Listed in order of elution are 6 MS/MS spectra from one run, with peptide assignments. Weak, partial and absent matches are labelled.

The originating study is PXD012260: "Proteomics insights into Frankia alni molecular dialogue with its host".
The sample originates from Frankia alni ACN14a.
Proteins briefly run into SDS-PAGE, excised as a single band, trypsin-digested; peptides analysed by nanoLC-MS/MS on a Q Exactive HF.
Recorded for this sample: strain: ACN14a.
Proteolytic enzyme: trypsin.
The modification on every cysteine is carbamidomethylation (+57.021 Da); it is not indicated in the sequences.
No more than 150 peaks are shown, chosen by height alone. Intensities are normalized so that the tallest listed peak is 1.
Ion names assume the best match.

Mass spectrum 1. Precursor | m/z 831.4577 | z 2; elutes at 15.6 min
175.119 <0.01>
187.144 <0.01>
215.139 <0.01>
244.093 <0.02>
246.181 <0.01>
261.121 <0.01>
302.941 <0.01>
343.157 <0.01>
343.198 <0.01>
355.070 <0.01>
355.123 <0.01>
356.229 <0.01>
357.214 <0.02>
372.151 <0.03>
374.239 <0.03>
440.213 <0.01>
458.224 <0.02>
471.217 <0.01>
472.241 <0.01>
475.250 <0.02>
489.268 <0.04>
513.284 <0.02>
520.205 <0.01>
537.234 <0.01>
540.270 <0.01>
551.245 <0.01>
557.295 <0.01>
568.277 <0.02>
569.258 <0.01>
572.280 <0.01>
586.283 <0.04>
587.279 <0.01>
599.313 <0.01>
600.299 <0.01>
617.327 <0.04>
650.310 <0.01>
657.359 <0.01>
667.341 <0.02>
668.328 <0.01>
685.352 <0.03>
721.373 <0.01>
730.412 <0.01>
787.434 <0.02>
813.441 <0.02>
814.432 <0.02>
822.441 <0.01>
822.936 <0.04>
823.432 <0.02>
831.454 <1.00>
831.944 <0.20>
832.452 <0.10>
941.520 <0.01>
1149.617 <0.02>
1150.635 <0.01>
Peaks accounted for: no ion series assigned
First choice: unknown

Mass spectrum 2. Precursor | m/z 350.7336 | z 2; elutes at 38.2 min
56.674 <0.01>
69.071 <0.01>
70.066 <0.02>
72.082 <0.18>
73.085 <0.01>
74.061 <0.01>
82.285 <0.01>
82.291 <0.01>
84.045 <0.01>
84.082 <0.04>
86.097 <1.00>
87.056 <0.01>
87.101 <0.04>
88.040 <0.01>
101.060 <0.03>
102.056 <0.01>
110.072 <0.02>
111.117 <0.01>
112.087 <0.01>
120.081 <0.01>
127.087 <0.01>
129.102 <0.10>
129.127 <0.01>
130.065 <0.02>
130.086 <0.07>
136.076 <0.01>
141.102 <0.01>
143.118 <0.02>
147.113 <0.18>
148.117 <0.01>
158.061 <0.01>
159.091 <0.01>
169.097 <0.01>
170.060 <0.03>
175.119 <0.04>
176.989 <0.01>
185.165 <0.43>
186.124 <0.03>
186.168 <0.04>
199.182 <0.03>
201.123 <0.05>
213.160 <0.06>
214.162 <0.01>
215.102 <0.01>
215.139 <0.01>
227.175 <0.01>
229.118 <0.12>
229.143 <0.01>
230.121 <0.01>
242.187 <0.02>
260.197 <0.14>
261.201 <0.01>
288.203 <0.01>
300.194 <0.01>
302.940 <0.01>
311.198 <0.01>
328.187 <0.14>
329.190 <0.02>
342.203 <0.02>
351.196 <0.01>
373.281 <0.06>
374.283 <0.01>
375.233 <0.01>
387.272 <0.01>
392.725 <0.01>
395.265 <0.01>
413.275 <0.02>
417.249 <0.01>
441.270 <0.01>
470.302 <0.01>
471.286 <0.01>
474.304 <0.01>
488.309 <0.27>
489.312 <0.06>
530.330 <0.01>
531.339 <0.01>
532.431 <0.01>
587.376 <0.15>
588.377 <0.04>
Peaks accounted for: no ion series assigned
First choice: no confident match

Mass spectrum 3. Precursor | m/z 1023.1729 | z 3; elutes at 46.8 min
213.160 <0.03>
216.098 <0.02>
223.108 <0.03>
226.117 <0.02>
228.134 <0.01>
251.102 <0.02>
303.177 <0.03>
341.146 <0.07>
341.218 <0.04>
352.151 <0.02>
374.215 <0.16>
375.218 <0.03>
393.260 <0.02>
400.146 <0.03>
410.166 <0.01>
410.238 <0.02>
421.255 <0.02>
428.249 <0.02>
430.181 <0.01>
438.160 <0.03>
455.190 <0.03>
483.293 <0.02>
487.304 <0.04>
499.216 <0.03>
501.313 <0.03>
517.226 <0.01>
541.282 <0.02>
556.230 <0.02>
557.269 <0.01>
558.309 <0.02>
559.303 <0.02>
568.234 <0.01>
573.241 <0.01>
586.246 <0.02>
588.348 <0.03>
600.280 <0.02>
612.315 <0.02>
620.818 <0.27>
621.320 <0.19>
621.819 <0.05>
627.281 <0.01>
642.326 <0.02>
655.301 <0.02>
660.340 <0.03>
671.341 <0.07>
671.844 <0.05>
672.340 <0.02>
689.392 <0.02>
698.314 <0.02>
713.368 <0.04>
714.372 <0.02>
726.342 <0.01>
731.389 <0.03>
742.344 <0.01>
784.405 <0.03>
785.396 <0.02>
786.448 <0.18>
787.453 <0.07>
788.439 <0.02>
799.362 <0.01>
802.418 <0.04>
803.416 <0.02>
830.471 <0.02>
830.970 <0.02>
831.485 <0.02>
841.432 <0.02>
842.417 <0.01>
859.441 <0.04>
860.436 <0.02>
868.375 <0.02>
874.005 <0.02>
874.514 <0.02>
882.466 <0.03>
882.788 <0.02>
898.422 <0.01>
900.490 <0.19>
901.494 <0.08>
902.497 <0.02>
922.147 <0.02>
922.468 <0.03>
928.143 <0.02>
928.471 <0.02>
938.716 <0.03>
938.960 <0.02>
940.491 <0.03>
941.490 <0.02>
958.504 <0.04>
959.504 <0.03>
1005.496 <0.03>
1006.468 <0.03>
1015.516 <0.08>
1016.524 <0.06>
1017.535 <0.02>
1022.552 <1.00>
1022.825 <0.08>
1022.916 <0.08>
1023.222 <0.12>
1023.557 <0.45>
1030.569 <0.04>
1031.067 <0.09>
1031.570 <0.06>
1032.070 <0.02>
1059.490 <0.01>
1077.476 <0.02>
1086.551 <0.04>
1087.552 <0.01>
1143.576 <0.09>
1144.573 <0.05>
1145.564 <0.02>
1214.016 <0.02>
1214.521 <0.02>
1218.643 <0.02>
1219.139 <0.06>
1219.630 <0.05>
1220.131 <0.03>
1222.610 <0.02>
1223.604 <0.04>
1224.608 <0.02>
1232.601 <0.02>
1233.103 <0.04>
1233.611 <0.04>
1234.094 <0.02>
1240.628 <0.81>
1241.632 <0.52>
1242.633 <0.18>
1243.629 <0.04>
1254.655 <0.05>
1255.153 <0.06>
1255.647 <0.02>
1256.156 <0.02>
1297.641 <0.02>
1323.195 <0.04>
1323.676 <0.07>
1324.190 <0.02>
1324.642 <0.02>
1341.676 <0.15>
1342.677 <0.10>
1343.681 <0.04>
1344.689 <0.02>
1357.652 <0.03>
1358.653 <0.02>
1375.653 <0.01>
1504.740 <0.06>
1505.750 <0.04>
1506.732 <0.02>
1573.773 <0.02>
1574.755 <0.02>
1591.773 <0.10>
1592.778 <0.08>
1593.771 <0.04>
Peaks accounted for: no ion series assigned
First choice: no confident match

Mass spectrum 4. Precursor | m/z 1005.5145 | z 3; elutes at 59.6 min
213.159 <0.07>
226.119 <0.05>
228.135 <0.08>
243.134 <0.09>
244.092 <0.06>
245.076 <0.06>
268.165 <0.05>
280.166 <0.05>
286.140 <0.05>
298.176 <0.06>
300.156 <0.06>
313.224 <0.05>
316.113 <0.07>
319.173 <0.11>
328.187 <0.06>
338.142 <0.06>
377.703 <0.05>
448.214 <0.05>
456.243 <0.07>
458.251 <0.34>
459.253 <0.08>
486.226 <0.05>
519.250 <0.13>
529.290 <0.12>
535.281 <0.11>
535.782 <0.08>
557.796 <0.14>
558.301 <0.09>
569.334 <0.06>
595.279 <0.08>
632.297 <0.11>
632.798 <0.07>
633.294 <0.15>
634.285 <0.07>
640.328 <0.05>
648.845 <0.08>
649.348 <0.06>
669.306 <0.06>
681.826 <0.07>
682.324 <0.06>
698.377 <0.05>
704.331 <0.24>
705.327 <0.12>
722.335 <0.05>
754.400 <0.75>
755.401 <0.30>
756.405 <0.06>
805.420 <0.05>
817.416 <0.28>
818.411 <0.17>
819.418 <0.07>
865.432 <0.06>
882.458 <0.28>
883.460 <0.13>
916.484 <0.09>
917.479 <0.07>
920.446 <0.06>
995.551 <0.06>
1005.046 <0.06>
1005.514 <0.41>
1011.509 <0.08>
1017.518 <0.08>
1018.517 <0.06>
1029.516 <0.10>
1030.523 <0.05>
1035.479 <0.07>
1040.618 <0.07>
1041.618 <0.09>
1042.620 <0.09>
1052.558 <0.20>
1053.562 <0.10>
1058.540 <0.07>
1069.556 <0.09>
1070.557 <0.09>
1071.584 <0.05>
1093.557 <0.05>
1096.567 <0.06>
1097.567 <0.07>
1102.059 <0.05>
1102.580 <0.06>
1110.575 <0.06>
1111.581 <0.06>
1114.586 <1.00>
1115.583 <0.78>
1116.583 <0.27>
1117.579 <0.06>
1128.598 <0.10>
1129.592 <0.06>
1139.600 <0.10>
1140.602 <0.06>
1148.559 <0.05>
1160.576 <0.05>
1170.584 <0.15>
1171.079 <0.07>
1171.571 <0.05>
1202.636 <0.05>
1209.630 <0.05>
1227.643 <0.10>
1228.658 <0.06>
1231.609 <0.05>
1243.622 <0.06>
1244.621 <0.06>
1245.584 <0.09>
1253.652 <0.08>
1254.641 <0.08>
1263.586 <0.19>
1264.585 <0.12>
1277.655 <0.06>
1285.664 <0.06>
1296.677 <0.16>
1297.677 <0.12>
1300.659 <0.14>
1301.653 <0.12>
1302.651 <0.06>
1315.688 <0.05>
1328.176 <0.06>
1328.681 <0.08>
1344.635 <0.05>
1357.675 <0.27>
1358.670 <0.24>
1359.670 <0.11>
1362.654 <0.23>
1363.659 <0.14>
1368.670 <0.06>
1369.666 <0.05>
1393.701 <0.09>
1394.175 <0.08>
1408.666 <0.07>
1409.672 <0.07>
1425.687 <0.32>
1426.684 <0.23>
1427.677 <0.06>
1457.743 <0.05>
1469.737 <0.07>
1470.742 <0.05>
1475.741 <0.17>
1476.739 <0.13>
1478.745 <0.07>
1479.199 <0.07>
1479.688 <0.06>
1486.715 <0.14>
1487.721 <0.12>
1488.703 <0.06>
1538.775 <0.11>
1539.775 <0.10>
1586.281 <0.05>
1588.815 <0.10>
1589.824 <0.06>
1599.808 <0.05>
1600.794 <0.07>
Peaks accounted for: no ion series assigned
First choice: unknown
Seems to contain ions of: EAHLGSPIDDLDVILGDNSGIQPQAPWR, charge 3, m/z 1005.17; its peaks: y3 458.251, y4 529.290, y6 754.400, b8 805.420, y7 882.458, b9 920.446, b10 1035.479, y9 1052.558, y10 1139.600, b11 1148.559, b12 1263.586, b13 1362.654, y12 1368.670, y13 1425.687, b14 1475.741, y14 1538.775, b15 1588.815

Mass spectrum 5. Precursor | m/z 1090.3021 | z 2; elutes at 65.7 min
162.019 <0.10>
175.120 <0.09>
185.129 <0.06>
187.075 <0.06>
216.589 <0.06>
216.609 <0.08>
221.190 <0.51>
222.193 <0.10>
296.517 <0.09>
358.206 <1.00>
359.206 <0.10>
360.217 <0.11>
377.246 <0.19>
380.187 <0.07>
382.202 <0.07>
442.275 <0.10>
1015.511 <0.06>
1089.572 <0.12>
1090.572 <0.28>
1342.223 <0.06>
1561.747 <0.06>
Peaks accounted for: no ion series assigned
First choice: none found

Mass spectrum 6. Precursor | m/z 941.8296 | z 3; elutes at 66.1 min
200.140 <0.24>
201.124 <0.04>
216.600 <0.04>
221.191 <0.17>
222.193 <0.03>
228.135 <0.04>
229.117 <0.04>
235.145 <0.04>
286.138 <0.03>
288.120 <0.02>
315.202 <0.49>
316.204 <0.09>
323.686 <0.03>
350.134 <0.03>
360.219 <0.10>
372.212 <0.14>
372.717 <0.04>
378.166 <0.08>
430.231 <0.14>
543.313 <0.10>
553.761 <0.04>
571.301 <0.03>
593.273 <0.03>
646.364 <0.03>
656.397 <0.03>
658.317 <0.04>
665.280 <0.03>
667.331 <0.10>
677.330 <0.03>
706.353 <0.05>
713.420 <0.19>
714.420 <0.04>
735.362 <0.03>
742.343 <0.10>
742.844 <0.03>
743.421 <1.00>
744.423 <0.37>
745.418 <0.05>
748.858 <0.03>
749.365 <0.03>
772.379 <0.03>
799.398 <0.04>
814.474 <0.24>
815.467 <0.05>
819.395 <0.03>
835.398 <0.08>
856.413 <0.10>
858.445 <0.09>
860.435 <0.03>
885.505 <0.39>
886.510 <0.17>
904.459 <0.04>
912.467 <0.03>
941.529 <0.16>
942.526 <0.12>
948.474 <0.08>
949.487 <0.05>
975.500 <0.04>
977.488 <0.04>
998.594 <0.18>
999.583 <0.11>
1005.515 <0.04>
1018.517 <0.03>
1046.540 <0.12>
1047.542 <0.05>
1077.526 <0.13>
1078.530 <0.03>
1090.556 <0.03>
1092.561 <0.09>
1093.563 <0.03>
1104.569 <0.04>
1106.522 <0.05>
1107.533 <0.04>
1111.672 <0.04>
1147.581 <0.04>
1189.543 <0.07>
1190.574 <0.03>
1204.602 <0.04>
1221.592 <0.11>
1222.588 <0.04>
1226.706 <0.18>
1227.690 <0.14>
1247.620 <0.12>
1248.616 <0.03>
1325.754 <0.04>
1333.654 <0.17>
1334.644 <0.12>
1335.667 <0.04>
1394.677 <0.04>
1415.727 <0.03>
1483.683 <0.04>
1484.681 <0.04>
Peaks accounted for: no ion series assigned
First choice: unassigned